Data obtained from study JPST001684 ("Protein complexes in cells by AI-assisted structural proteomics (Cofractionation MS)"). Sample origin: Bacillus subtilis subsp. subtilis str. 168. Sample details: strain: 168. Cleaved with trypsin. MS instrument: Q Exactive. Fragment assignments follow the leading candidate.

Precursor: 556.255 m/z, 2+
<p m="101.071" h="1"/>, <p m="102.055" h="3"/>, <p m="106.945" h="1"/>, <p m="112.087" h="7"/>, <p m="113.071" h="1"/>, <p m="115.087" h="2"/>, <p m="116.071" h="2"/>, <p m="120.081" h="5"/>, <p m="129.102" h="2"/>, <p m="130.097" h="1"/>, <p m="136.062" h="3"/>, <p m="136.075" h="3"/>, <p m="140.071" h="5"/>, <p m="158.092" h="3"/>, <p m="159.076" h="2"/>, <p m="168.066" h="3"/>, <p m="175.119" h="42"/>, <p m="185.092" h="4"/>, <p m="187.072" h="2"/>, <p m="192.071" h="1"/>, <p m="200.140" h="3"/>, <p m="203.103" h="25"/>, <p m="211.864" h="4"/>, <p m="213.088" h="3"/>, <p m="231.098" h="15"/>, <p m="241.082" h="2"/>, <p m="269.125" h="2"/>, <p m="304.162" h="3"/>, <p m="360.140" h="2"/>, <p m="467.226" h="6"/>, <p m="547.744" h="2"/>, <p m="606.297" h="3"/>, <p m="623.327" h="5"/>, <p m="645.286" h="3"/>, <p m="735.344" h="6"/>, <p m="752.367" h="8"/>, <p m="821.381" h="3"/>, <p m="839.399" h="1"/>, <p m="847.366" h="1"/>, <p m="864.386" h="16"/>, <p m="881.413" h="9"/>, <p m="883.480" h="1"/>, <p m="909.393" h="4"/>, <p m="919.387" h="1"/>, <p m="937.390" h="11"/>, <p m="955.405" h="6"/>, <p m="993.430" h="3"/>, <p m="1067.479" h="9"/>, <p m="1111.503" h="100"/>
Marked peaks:
102.055,immonium E
112.087,immonium R-NH3
136.075,immonium Y
158.092,y1-NH3
175.119,y1
203.103,a2
213.088,b2-H2O
231.098,b2
304.162,y2
360.140,b3
467.226,y3
547.744,precursor-NH3^2
606.297,y4-NH3
623.327,y4
645.286,b5
735.344,y5-NH3
752.367,y5
864.386,y6-NH3
881.413,y6
909.393,a7
919.387,b7-H2O
937.390,b7
993.430,y7-NH3
1111.503,precursor
Sequence: TEEERYER 0.99
Elemental formula: C45H70N14O19
Matched intensity: 80%
From protein: DNA-directed RNA polymerase subunit beta' (rpoC, P37871)
Position in protein: 693-700
Taxon: Bacillus subtilis
Neutral mass: 1110.495 Da
Cleavage: one end was not made by the enzyme
Residues whose order the peaks leave open: T1-E2